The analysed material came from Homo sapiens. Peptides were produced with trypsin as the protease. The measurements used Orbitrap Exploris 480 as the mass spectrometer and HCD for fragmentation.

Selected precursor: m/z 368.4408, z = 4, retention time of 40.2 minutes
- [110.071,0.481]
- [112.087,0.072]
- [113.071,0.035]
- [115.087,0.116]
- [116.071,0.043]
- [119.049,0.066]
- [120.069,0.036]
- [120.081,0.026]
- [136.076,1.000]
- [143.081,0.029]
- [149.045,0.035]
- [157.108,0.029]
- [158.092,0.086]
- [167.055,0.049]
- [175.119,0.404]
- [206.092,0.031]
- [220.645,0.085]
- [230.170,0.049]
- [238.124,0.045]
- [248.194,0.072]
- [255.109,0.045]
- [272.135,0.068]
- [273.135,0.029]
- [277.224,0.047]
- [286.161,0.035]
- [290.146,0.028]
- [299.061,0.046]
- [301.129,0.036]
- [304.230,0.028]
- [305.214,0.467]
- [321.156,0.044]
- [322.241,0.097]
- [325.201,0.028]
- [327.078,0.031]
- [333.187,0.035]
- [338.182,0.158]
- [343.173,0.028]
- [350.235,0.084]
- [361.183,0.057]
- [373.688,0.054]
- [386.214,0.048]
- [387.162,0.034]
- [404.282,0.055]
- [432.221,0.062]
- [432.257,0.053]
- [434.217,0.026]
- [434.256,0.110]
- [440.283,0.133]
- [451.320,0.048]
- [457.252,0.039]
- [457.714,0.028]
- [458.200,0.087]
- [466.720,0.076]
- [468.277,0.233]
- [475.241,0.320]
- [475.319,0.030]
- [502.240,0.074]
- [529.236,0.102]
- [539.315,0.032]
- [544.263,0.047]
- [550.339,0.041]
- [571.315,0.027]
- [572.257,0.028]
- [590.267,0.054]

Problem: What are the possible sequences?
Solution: (tmtpro)-YAADRN(deam)HYR
Est. probability: 0.99
Not ruled out: none

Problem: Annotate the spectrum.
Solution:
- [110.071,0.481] imm. H
- [112.087,0.072] imm. R-NH3
- [113.071,0.035] ?
- [115.087,0.116] internal AA-CO
- [116.071,0.043] ?
- [119.049,0.066] ?
- [120.069,0.036] ?
- [120.081,0.026] ?
- [136.076,1.000] imm. Y
- [143.081,0.029] internal AA
- [149.045,0.035] ?
- [157.108,0.029] y1-H2O
- [158.092,0.086] y1-NH3
- [167.055,0.049] ?
- [175.119,0.404] y1
- [206.092,0.031] ?
- [220.645,0.085] ?
- [230.170,0.049] ?
- [238.124,0.045] y3²⁺
- [248.194,0.072] ?
- [255.109,0.045] ?
- [272.135,0.068] internal DR
- [273.135,0.029] internal HY-CO
- [277.224,0.047] ?
- [286.161,0.035] ?
- [290.146,0.028] ?
- [299.061,0.046] ?
- [301.129,0.036] internal HY
- [304.230,0.028] ?
- [305.214,0.467] tag ion
- [321.156,0.044] y2-NH3
- [322.241,0.097] ?
- [325.201,0.028] ?
- [327.078,0.031] ?
- [333.187,0.035] ?
- [338.182,0.158] y2
- [343.173,0.028] internal ADR
- [350.235,0.084] ?
- [361.183,0.057] ?
- [373.688,0.054] y5²⁺
- [386.214,0.048] ?
- [387.162,0.034] internal DRN(deam)
- [404.282,0.055] ?
- [432.221,0.062] ?
- [432.257,0.053] ?
- [434.217,0.026] ?
- [434.256,0.110] ?
- [440.283,0.133] a1
- [451.320,0.048] ?
- [457.252,0.039] ?
- [457.714,0.028] y7-H2O²⁺
- [458.200,0.087] internal ADRN(deam)
- [466.720,0.076] y7²⁺
- [468.277,0.233] b1
- [475.241,0.320] y3
- [475.319,0.030] ?
- [502.240,0.074] y8²⁺
- [529.236,0.102] ?
- [539.315,0.032] b2
- [544.263,0.047] ?
- [550.339,0.041] ?
- [571.315,0.027] ?
- [572.257,0.028] y4-H2O
- [590.267,0.054] y4

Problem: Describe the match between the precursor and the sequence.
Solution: The m/z calculates to 368.4407, so the error is +0.3 ppm.